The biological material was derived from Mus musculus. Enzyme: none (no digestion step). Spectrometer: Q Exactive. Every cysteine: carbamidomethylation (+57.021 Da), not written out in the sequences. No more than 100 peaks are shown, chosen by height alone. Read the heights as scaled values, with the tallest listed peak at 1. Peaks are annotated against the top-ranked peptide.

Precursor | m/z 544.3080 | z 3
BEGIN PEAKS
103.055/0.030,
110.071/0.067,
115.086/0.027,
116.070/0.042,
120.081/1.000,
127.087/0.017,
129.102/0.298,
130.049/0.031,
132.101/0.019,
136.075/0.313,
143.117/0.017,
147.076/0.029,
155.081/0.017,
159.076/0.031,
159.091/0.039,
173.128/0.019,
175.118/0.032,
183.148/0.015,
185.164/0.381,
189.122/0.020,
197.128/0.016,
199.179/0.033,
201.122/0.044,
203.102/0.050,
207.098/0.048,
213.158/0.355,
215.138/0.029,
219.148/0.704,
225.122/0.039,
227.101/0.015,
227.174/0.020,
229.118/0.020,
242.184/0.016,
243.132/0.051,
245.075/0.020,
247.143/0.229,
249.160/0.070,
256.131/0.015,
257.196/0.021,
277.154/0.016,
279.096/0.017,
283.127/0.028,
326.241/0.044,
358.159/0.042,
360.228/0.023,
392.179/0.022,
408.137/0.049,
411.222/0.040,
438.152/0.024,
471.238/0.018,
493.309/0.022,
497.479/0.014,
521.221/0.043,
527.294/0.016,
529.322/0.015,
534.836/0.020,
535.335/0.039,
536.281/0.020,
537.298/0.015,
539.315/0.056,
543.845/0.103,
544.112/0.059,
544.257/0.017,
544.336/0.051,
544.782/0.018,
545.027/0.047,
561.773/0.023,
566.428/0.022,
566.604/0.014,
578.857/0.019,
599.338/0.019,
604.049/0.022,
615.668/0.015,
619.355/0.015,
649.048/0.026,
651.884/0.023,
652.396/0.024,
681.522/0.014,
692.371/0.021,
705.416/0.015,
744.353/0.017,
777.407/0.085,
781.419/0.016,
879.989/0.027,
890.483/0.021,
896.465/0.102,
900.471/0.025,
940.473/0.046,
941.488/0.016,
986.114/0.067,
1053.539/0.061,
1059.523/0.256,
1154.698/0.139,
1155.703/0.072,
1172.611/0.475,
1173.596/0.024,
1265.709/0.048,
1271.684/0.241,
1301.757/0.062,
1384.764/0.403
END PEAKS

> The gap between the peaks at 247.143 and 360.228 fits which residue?
The separation is 113.085, consistent with leucine or isoleucine (L/I) at residue mass 113.084.

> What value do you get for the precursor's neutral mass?
1629.902 Da, the result of (m/z minus 1.00728) times 3.

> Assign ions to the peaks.
y2 +YT at 283.127 | y3 +K at 411.222 | y4 +K at 539.315 | y5 +I at 652.396 | y7 +DE at 896.465 | y8 +Y at 1059.523 | y9 +L at 1172.611 | y10 +V at 1271.684 | y11 +L at 1384.764 | b2 +FV at 247.143 | b3 +L at 360.228 | a2 at 219.148 | VL-CO internal at 185.164 | VL internal at 213.158 | EI-CO internal at 215.138 | EI-H2O internal at 225.122 | IK internal at 242.184 | EI internal at 243.132 | DE internal at 245.075 | LY-CO internal at 249.160 | KK internal at 257.196 | LY internal at 277.154 | YD internal at 279.096 | LVL internal at 326.241 | DEI internal at 358.159 | LYD internal at 392.179 | YDE internal at 408.137 | LYDE internal at 521.221 | F immonium at 120.081 | Y immonium at 136.075

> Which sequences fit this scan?
FVLVLYDEIKKYT
Confidence in the match: 0.99

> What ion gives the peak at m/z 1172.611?
The peak at m/z 1172.611 is the ion y9, which here means the last 9 residues (LYDEIKKYT), charge 1+.

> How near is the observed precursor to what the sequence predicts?
Referenced to the computed m/z of 544.3079, the error is +0.2 ppm.

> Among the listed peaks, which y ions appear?
y2, y3, y4, y5, y7, y8, y9, y10 and y11.

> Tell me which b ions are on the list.
b2 and b3.